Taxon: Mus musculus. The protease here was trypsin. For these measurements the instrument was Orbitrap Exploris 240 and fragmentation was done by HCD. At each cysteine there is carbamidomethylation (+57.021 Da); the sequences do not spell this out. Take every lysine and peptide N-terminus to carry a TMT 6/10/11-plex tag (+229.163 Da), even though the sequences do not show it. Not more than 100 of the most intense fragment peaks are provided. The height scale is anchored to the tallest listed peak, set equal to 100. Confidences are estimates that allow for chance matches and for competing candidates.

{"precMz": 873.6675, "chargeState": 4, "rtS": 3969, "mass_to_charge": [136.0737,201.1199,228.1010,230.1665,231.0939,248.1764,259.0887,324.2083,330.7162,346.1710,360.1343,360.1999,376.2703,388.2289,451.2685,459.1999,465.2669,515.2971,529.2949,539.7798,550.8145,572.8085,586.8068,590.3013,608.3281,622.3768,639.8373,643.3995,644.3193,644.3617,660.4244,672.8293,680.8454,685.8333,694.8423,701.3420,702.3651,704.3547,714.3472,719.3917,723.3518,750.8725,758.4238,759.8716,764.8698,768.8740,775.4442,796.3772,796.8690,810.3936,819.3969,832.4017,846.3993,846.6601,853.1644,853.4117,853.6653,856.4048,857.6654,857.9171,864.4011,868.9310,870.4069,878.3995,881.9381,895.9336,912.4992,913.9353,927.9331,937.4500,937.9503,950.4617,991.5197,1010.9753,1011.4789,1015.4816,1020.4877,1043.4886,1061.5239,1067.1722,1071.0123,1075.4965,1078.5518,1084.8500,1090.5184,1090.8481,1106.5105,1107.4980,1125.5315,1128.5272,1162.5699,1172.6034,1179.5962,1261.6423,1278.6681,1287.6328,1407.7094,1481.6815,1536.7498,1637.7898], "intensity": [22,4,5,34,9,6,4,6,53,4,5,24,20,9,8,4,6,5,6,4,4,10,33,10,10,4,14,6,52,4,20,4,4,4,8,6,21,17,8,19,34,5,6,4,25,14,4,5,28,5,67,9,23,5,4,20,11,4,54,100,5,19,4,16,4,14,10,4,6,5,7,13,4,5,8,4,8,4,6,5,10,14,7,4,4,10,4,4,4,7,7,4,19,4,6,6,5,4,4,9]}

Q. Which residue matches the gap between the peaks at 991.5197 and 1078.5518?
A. Gap: 87.0321 | Match: serine (S) | Residue mass: 87.0320

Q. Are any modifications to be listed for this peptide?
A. Yes. Modification list: oxidation on M12.

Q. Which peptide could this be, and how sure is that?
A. AFRDPLQDDTGM[Oxidation]YVTEEVTSSEDQRK [secure, 99%]

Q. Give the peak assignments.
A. 136.0737 = Imm-Y, 201.1199 = internal-VT, 230.1665 = whole tag, 231.0939 = internal-TE, 259.0887 = internal-EE, 330.7162 = y3²⁺, 360.1343 = internal-TEE, 360.1999 = b4²⁺, 376.2703 = y1, 388.2289 = y4²⁺, 459.1999 = internal-VTEE, 465.2669 = b6²⁺, 529.2949 = b7²⁺, 539.7798 = y7²⁺, 586.8068 = b8²⁺, 590.3013 = y8²⁺, 639.8373 = y9²⁺, 643.3995 = y3-NH3, 644.3193 = b9²⁺, 660.4244 = y3, 685.8333 = b10-H2O²⁺, 694.8423 = b10²⁺, 702.3651 = b4-NH3, 704.3547 = y10²⁺, 714.3472 = b11-H2O²⁺, 719.3917 = b4, 723.3518 = b11²⁺, 758.4238 = y4-NH3, 759.8716 = y11-H2O²⁺, 768.8740 = y11²⁺, 775.4442 = y4, 796.8690 = b12²⁺, 810.3936 = y12-H2O²⁺, 819.3969 = y12²⁺, 857.6654 = parent-CH4SO⁴⁺, 857.9171 = parent-CH4SO⁴⁺+i, 868.9310 = y13²⁺, 878.3995 = b13²⁺, 912.4992 = b6-NH3, 927.9331 = b14²⁺, 950.4617 = y14²⁺, 991.5197 = y6, 1043.4886 = y16-H2O²⁺, 1061.5239 = y7-NH3, 1078.5518 = y7, 1107.4980 = b17²⁺, 1162.5699 = y8-NH3, 1172.6034 = b8, 1179.5962 = y8, 1261.6423 = y9-NH3, 1278.6681 = y9, 1287.6328 = b9, 1407.7094 = y10, 1536.7498 = y11, 1637.7898 = y12

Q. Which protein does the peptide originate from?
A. 1-phosphatidylinositol 3-phosphate 5-kinase (Pikfyve, Q9Z1T6), residues 1013 to 1038.

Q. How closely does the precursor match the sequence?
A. m/z (calc) = 873.6805; error = -14.8 ppm.

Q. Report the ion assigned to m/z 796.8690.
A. The peak at m/z 796.8690 belongs to b12²⁺, i.e. the first 12 residues (AFRDPLQDDTGM), charge 2+.